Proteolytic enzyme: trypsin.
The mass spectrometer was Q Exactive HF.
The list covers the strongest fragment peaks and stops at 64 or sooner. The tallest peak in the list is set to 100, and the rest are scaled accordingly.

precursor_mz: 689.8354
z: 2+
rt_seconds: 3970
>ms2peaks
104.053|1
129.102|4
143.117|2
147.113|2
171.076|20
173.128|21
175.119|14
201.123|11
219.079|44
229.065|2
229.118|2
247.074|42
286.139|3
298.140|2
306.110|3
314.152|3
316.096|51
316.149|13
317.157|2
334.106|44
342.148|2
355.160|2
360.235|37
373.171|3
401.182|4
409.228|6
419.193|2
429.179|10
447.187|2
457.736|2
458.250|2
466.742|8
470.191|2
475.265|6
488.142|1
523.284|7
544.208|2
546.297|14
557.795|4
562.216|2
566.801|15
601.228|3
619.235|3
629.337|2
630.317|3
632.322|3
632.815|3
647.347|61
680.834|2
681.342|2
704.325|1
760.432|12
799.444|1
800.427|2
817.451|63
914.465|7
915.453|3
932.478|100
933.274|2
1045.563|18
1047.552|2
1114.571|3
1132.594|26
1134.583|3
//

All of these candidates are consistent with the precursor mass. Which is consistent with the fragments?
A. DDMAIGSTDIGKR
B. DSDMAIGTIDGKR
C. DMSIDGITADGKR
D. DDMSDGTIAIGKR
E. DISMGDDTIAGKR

C, DMSIDGITADGKR.

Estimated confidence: almost certain
Fragment ions:
932.478: y9
817.451: y8
647.347: y6
316.096: b3-H2O
219.079: a2
334.106: b3
247.074: b2
360.235: y3
1132.594: y11
173.128: internal-SI-CO
1045.563: y10
566.801: y11++
175.119: y1
546.297: y5
316.149: internal-SID
760.432: y7
201.123: internal-SI
429.179: b4-H2O
466.742: y9++
523.284: y10++
914.465: y9-H2O
475.265: y4
409.228: y8++
557.795: y11-H2O++
915.453: y9-NH3
373.171: internal-SIDG
306.110: a3
286.139: internal-IDG
601.228: b6-H2O
630.317: y6-NH3
632.322: y12++
619.235: b6
544.208: b5-H2O
419.193: a4
681.342: prec-H2O++ isotope
629.337: y6-H2O
447.187: b4
562.216: b5
680.834: prec-H2O++
800.427: y8-NH3
457.736: y9-H2O++
298.140: internal-SID-H2O
229.118: internal-ID
229.065: b2-H2O
799.444: y8-H2O
104.053: imm(M)